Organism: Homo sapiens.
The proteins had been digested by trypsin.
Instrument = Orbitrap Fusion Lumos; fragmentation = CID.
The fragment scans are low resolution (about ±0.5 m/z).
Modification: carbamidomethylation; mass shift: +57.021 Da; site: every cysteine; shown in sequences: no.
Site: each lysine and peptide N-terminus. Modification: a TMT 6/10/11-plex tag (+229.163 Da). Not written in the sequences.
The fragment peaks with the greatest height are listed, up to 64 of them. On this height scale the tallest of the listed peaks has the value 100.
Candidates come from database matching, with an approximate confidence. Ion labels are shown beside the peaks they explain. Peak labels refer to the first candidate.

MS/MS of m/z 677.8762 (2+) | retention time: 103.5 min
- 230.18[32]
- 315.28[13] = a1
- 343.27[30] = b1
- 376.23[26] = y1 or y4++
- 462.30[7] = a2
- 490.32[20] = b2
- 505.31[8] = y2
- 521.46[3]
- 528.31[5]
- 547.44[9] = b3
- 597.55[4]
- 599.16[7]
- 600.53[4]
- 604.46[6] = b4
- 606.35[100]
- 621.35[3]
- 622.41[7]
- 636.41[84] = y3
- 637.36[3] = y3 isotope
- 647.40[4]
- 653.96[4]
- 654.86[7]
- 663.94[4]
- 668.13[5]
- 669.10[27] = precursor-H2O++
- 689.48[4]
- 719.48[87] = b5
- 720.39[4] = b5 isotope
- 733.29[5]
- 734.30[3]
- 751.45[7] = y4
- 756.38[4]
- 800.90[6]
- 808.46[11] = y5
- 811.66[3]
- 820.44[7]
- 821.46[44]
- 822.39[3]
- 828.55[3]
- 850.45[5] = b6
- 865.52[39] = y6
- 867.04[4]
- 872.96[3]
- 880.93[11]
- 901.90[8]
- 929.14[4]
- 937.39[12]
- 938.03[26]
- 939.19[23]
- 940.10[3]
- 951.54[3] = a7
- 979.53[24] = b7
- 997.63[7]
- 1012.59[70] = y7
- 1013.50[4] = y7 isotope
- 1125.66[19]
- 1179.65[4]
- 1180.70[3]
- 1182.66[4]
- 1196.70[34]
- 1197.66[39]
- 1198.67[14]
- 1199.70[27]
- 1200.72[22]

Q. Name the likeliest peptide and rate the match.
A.
1. LFGGDMEK (0.99)

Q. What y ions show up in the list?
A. y2, y3, y4, y5, y6 and y7.

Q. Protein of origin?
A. Rho GTPase-activating protein 4 (ARHGAP4, P98171), residues 504 to 511.

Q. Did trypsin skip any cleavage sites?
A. There are none.

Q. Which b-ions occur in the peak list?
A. b1, b2, b3, b4, b5, b6 and b7.